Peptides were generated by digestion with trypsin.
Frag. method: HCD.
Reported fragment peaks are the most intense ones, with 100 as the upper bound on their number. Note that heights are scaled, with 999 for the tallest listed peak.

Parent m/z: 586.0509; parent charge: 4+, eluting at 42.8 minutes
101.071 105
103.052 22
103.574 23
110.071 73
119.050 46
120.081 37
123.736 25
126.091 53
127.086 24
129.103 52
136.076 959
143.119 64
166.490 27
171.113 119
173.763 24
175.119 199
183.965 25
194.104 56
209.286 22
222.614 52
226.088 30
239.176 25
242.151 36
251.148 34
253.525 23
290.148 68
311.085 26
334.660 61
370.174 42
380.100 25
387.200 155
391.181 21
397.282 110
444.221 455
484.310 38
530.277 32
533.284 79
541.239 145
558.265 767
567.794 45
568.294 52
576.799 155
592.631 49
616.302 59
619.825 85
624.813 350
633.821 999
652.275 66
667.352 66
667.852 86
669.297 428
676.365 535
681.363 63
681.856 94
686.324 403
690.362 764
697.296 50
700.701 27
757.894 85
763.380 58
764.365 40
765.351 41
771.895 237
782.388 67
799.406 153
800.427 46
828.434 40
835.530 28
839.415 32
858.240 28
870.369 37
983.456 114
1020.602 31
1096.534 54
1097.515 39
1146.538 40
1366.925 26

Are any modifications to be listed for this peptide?
Yes, it has acetylation on the N-terminus.

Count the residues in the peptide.
Residue count: 20.

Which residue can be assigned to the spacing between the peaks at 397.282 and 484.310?
The observed gap, 87.028, agrees with the residue mass of serine (S), 87.032.

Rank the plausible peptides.
(+42.01)-KLISVDTEHSNIYLQNGPDR (0.99)

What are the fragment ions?
Imm-Q (101.071), Imm-H (110.071), Imm-Y (136.076), a1 (143.119), b1 (171.113), y1 (175.119), y3++ (194.104), y4++ (222.614), LQ internal (242.151), y2 (290.148), y6-H2O++ (334.660), y3-NH3 (370.174), y3 (387.200), b3 (397.282), y4 (444.221), b4 (484.310), b9++ (533.284), y5-NH3 (541.239), y5 (558.265), b10-H2O++ (567.794), b10-H2O++ isotope (568.294), b10++ (576.799), b11-H2O++ (624.813), b11++ (633.821), y6-NH3 (669.297), b12-H2O++ (681.363), b12-NH3++ (681.856), y6 (686.324), b12++ (690.362), b13-NH3++ (763.380), b13++ (771.895), y7-NH3 (782.388), y7 (799.406), b14++ (828.434)

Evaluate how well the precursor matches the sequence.
Against the calculated m/z of 586.0500, the error is +1.5 ppm.

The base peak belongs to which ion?
Ion b11++ is the peak at m/z 633.821: the first 11 residues (KLISVDTEHSN), charge 2+.